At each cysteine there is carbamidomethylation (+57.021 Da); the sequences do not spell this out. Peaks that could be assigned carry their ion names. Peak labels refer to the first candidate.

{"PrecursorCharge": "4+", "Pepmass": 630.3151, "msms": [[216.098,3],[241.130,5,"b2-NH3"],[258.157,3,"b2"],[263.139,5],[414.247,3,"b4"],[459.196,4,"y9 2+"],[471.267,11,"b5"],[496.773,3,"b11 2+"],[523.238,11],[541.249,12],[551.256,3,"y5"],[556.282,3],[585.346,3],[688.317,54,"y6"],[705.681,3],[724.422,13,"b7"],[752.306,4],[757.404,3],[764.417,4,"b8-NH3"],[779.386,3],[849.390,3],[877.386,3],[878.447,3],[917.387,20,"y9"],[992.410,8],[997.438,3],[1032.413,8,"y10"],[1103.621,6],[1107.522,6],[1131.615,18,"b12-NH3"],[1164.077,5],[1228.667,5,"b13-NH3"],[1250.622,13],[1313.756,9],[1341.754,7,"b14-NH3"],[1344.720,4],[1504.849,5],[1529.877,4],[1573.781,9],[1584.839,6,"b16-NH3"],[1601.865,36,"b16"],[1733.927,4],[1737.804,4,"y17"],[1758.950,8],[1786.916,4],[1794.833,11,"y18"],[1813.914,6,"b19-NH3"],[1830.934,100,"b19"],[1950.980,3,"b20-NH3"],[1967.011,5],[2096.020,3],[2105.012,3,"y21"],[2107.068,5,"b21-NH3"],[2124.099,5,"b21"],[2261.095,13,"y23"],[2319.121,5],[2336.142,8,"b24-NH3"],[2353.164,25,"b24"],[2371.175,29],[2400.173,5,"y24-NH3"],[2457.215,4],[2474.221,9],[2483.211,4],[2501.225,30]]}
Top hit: TRGVGPRGPGGRPLQDGGDHRGGDF
Estimated confidence: 0.99
Modifications: none; Molecular formula: C104H164N40O34; Precursor mass error: -0.8 ppm; Matched intensity: 62%; Cleavages seen: 12 of 24; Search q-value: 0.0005

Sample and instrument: The sample under study is from Caenorhabditis elegans. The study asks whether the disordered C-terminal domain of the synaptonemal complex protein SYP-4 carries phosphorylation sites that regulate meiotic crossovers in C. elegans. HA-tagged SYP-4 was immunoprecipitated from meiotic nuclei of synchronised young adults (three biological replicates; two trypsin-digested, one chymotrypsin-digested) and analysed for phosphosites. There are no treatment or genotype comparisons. Sample details: strain: syp-4::ha(ie29); gfp::cosa-1(meIs8); genotype: HA-tagged SYP-4, GFP-tagged COSA-1; material: meiotic nuclei from germline; time: young adult (48 hours after L1); medium: peptone-enriched nematode growth medium with E. coli OP50; treatment: bait: anti-HA antibody (SYP-4::HA); extract: anti-HA immunoprecipitation, in-gel digestion. The protease here was chymotrypsin.